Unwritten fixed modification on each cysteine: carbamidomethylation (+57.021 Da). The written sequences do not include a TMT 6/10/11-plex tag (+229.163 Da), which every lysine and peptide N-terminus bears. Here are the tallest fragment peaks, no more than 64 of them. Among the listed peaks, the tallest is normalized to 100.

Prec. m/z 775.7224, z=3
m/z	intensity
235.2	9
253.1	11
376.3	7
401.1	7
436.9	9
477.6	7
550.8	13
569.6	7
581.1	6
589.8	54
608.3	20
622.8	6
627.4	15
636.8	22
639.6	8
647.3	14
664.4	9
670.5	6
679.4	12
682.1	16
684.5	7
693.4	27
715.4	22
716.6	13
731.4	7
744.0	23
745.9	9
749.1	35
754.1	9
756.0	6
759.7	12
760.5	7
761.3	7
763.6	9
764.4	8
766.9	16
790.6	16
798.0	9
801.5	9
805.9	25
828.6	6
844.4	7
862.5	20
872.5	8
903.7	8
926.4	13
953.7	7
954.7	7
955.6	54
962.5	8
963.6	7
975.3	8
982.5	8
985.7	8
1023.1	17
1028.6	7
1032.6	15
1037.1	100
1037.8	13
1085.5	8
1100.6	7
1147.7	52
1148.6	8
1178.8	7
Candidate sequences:
#1 NGILYLEDPVNHEWYPH | 99%
Formula: C106[13C]4H154N25[15N]O30; Monoisotopic mass: 2324.1429 Da; Source protein: 1-phosphatidylinositol 4,5-bisphosphate phosphodiesterase gamma-1 (PLCG1, P19174); Location: 492-508
Annotation:
- 253.1: y2
- 731.4: y5
- 982.5: y7
- 1178.8: y9
- 589.8: y9^2
- 647.3: y10^2
- 401.1: b2
- 627.4: b4
- 790.6: b5
- 903.7: b6
- 1032.6: b7
- 1147.7: b8
- 798.0: b12^2
- 862.5: b13^2
- 955.6: b14^2
- 1037.1: b15^2
- 1085.5: b16^2
- 235.2: y2-H2O
- 1148.6: b8 isotope

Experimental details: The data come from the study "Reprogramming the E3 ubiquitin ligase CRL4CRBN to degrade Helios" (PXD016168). Derived from Homo sapiens. Sample details: run type: fraction series; strain: Jurkat; material: cells; health: T-cell acute lymphoblastic leukemia cell line; time: 4 hours; tmt channels: vehicle (DMSO) x3, ALV1 1 µM, ALV2 1 µM; fraction: 8. Protease used: trypsin. The measurements used Orbitrap Fusion Lumos as the mass spectrometer and CID for fragmentation. Fragment masses are of low resolution, good to about 0.5 m/z.